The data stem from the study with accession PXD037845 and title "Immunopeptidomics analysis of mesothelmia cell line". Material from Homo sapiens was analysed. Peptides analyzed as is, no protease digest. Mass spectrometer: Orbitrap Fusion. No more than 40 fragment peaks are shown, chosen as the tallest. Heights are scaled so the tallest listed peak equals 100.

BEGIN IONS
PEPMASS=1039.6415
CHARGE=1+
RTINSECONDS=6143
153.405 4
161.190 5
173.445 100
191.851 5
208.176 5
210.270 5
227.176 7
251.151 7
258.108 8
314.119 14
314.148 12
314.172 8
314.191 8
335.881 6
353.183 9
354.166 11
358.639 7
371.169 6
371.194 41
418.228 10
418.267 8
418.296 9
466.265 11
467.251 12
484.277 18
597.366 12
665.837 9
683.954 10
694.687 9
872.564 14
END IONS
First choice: QEILILPTI, probability 95%
PTMs: none
Backbone bonds with an ion: 4 of 8
Precursor neutral mass: 1038.634 Da
Labelled peaks: 258.108 is b2, 371.194 is b3, 466.265 is b4-18, 467.251 is b4-17, 484.277 is b4, 597.366 is b5